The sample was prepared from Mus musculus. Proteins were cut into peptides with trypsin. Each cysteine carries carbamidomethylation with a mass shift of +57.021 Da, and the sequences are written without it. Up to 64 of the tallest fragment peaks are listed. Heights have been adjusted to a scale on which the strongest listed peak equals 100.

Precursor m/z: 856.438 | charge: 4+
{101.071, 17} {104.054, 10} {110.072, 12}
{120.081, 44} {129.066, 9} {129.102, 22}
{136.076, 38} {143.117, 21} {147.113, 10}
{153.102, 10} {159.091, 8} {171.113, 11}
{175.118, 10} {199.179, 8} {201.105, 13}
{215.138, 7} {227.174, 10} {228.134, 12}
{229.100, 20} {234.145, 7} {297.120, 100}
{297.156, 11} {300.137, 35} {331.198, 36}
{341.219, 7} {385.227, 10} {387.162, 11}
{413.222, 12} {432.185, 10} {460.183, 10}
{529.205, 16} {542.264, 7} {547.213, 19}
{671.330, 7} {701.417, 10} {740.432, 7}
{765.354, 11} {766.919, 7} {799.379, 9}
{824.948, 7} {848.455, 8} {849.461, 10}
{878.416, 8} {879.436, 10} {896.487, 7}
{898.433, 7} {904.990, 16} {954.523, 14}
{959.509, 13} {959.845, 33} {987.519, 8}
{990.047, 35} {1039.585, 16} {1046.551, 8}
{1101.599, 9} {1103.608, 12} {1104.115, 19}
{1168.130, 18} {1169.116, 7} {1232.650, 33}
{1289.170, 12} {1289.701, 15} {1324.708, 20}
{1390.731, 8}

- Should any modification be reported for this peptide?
  Yes, record cyclisation to pyroglutamate on the N-terminus.

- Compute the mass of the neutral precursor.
  The neutral mass is 3421.723 Da, from (m/z − 1.00728) × 4.

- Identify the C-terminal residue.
  Lysine, i.e. K.

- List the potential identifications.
  [-17.0265]-QGQYSPMAIEEQVAVIYAGVRGYLDKLEPSK 0.99

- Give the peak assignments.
  297.120: b3+
136.076: imm. Y
331.198: y3+
990.047: y18++
300.137: int(PMA)
959.845: y26+++ M+1
1232.650: y22++
129.102: y1-H2O+
143.117: int(VA-CO)
1324.708: y24++
229.100: int(PM)
547.213: b5+
1104.115: y20++ M+1
1168.130: y21++
101.071: imm. Q
1039.585: y19++
529.205: b5-H2O+
904.990: y16++
954.523: y17++
959.509: y26+++
201.105: int(PM-CO)
413.222: int(PMAI)
228.134: int(QV)
1103.608: y20++
171.113: int(VA)
460.183: b4+
432.185: a4+
104.054: imm. M
701.417: y6+
147.113: y1+
129.066: int(AG)
848.455: y15++
766.919: y14++
234.145: y2+
896.487: y16-NH3++
542.264: int(PMAIE)

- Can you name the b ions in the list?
  b3, b4 and b5.

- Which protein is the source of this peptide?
  ATP synthase F(1) complex subunit alpha, mitochondrial (Atp5f1a, Q03265), residues 473 to 503.

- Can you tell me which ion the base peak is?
  m/z 297.120 is identified as b3+, representing the first 3 residues (QGQ), charge 1+.